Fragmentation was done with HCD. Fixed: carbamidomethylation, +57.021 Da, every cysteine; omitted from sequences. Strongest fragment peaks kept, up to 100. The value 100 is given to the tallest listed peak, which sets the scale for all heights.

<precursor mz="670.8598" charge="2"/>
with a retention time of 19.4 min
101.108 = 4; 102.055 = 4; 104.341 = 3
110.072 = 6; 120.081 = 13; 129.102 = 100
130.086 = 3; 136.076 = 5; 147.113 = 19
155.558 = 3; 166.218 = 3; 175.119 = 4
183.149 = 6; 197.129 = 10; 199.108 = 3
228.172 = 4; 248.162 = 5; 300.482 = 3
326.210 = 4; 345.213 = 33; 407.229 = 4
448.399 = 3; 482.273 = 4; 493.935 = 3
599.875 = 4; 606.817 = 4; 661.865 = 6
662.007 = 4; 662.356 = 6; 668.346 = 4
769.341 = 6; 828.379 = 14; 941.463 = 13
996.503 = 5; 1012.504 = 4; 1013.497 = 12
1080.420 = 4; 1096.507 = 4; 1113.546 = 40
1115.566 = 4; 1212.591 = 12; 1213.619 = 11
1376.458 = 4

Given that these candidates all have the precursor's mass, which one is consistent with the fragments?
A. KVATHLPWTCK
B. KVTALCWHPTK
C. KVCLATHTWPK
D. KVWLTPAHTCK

B (KVTALCWHPTK).

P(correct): 99%
Peak annotations: 129.10 = y(1)-H2O; 1113.55 = y(9); 345.21 = y(3); 147.11 = y(1); 828.38 = y(6); 941.46 = y(7); 661.87 = parent-H2O(2+); 662.36 = parent-NH3(2+); 110.07 = Imm-H; 248.16 = y(2); 996.50 = b(8); 228.17 = b(2); 1012.50 = y(8); 482.27 = y(4); 101.11 = a(1); 1096.51 = y(9)-NH3; 668.35 = y(5); 606.82 = y(10)(2+); 130.09 = y(1)-NH3; 199.11 = internal PT